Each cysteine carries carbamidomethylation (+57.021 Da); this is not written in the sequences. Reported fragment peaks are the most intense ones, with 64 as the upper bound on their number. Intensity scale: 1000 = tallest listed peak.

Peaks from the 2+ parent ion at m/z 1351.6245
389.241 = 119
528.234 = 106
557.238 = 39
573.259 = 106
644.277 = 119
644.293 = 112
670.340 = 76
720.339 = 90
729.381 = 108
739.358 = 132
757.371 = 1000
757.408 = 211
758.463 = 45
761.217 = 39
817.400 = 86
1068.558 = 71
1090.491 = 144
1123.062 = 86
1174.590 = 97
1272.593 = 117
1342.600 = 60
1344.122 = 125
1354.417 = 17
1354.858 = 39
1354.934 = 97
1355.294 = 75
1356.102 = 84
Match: ASDGEIAIPITWQDDGTDPTDDEIK
ID confidence: 90%
Molecular formula: C115H176N28O47
Theoretical neutral mass: 2701.2243 Da
Share of listed intensity explained: 63%
Backbone bonds with an ion: 9 of 24
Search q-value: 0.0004
Neutral mass: 2701.234 Da
Peak annotations: 389.241 (y3), 573.259 (b6), 644.293 (b7), 720.339 (y6), 729.381 (a8), 739.358 (b8-H2O), 757.371 (b8), 817.400 (y7), 1068.558 (b11), 1090.491 (y10), 1272.593 (y23^2), 1342.600 (p-H2O^2)

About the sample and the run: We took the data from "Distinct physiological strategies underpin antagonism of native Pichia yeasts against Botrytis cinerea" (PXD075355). Species listed for the study: Pichia kudriavzevii and Pichia kluyveri. Sample details: material: cells from culture; treatment: mono-culture. The sample was digested using trypsin. Note that the instrument was timsTOF Pro.